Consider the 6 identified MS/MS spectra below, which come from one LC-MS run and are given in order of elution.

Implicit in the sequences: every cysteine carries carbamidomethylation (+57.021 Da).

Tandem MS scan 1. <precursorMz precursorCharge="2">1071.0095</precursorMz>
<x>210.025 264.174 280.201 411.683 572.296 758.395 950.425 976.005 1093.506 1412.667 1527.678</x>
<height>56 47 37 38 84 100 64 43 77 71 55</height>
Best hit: IQGKADDGYVGYDSVPYHR via the M+1 peak - fairly high
Chemical formula: C95H138N26O31 | Calculated monoisotopic mass: 2139.0021 Da
Peak assignments:
ion	m/z
y(6)	758.395
y(4)	572.296
y(9)	1093.506
y(12)	1412.667
y(13)	1527.678

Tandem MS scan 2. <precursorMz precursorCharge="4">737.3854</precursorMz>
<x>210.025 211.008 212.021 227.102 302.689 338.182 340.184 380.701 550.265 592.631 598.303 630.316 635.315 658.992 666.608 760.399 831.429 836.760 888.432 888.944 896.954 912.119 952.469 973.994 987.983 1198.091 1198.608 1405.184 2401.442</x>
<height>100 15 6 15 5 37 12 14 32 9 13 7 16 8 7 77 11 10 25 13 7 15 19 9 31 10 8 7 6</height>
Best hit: VIPELPEKYRPHQN(+0.98)GIDQAPLPDYR - fairly high
Chemical formula: C133H204N36O40 | Calculated monoisotopic mass: 2945.5036 Da
Peak assignments:
ion	m/z
y(6)	760.399
y(2)	338.182
y(4)	550.265
y(23)³⁺	912.119
y(6)²⁺	380.701
internal IPE	340.184
y(7)	831.429
y(21)³⁺	836.760
y(20)²⁺	1198.091

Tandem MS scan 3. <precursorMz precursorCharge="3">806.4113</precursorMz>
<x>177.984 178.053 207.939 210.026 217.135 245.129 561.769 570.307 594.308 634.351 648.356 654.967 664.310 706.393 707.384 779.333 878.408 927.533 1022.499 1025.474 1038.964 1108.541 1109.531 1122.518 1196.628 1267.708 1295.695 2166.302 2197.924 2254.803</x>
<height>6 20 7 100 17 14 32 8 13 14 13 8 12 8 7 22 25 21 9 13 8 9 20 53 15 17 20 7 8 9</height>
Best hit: VSDLKRLDPN(+0.98)GVPFVDMQTER - fairly high
Chemical formula: C104H169N29O35S | Calculated monoisotopic mass: 2416.2057 Da
Peak assignments:
ion	m/z
y(9)	1122.518
y(9)²⁺	561.769
y(7)	878.408
y(6)	779.333
b(8)	927.533
b(12)	1295.695
a(12)	1267.708
internal PF-CO	217.135
b(11)	1196.628
internal PF	245.129
y(8)	1025.474
b(12)²⁺	648.356
y(5)	664.310
b(10)²⁺	570.307

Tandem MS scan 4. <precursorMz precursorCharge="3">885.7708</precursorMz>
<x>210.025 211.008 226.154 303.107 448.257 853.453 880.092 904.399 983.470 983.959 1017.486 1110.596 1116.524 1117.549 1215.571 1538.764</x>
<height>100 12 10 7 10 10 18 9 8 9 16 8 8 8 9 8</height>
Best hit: KPCQFDQIVDAQNEKYIEGMLK via the M+1 peak - fairly high
Chemical formula: C116H184N30O37S2 | Calculated monoisotopic mass: 2653.2880 Da
Peak assignments:
ion	m/z
b(8)	1017.486
y(7)	853.453
b(2)	226.154
y(4)	448.257
b(7)	904.399
y(13)	1538.764
y(9)	1110.596

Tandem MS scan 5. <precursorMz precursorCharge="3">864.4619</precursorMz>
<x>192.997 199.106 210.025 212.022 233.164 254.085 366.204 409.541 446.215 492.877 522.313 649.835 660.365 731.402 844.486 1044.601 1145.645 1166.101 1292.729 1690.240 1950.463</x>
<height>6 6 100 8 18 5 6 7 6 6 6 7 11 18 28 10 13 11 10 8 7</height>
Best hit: FLPLSHEAQQFFTTVLAEDLKR via the M+1 peak - fairly high
Chemical formula: C120H184N30O34 | Calculated monoisotopic mass: 2589.3591 Da
Peak assignments:
ion	m/z
y(7)	844.486
y(6)	731.402
a(2)	233.164
y(10)	1145.645
y(5)	660.365
y(9)	1044.601
y(11)	1292.729
b(11)²⁺	649.835
y(6)²⁺	366.204

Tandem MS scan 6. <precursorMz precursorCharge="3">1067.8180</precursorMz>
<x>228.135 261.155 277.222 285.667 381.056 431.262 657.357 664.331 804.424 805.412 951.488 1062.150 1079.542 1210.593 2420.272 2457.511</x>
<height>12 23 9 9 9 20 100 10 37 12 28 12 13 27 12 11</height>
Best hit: LSFNDINSM(+15.99)YCVGNDELMQFFPEGLGGK via the M+3 peak - fairly high
Chemical formula: C140H208N34O46S3 | Calculated monoisotopic mass: 3197.4144 Da
Peak assignments:
ion	m/z
y(7)	657.357
y(8)	804.424
y(9)	951.488
y(11)	1210.593
y(3)	261.155
y(5)	431.262
y(10)	1079.542
internal IN	228.135

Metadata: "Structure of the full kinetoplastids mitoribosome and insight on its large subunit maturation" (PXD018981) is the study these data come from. The study's record names Leishmania tarentolae and Trypanosoma cruzi cruzi. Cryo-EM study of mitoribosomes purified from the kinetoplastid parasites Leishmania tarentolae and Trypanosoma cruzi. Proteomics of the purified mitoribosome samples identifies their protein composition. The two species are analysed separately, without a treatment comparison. Digestion was done with trypsin. These spectra were measured on Q Exactive.